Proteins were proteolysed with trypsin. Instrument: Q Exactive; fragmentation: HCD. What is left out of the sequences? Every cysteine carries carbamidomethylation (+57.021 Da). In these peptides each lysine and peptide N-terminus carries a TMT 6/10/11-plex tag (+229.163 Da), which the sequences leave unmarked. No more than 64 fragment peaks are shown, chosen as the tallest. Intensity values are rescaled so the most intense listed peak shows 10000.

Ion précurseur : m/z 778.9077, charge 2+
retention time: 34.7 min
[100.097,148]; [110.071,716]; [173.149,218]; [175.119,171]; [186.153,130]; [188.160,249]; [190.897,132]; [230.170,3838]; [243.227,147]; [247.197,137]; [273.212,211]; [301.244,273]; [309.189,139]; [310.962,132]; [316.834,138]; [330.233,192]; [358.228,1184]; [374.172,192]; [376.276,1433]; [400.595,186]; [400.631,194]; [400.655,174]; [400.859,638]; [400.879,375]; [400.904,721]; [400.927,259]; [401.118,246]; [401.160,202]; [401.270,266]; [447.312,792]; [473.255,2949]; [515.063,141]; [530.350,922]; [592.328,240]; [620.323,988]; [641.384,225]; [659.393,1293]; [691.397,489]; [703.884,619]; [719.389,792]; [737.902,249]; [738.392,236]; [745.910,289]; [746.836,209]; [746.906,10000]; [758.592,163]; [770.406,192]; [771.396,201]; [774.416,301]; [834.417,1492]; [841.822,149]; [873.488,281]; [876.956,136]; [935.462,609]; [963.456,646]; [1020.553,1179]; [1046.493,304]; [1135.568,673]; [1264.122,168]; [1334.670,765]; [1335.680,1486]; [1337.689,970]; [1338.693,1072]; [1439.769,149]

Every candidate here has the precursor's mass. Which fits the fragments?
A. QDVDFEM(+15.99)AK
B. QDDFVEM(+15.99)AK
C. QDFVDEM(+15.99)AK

Option C, QDFVDEM(+15.99)AK. Ion matches (b and y): 6 for A, 6 for B and 8 for C.

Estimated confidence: firm
Peaks accounted for: 230.170 (intact tag) | 330.233 (a1) | 358.228 (b1) | 376.276 (y1) | 447.312 (y2) | 473.255 (b2) | 530.350 (y3-CH4SO) | 592.328 (a3) | 620.323 (b3) | 659.393 (y4-CH4SO) | 691.397 (a4) | 719.389 (b4) | 746.906 (prec-CH4SO++) | 774.416 (y5-CH4SO) | 834.417 (b5) | 873.488 (y6-CH4SO) | 935.462 (a6) | 963.456 (b6) | 1020.553 (y7-CH4SO) | 1046.493 (b7-CH4SO)